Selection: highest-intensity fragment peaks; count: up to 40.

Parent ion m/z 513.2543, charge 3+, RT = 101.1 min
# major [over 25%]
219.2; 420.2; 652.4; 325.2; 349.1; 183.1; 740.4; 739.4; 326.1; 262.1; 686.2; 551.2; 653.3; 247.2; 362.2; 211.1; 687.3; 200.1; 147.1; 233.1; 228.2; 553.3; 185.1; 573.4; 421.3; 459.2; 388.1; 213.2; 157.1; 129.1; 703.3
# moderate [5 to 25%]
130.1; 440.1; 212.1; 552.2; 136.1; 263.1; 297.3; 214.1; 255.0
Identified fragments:
147.1 → y1 +K
262.1 → y2 +D
349.1 → y3 +S
420.2 → y4 +A
551.2 → y5 +M
652.4 → y6 +T
739.4 → y7 +S
247.2 → b2 +VF
362.2 → b3 +D
459.2 → b4 +P
129.1 → y1-H2O
219.2 → a2
421.3 → y4 iso1
552.2 → y5 iso1
Proposed peptide: VFDPLNLSTMASDK
Chance of being right: 99%
Modifications: none
Matched intensity: 44%
Backbone bonds with an ion: 10 of 13
From protein: Uncharacterized protein (AB1Y20_005366, A0AB34J3Y5)
Position in protein: 44-57
Taxon: Prymnesium parvum

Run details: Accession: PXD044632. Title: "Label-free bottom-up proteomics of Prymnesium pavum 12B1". In terms of species, the sample is from Prymnesium parvum. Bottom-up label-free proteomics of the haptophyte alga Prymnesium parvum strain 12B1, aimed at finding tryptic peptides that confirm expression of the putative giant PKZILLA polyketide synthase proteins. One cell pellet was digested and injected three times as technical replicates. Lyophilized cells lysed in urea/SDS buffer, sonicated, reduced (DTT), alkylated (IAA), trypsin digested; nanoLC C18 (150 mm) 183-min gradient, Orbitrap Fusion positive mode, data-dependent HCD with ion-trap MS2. Sample details: strain: 12B1; material: lyophilized cell pellet; extract: tryptic peptides (urea/SDS lysate). For digestion, trypsin was used. Fragmentation by HCD; spectra measured on Orbitrap Fusion. Fragments were measured at unit resolution, so match them within 0.5 m/z.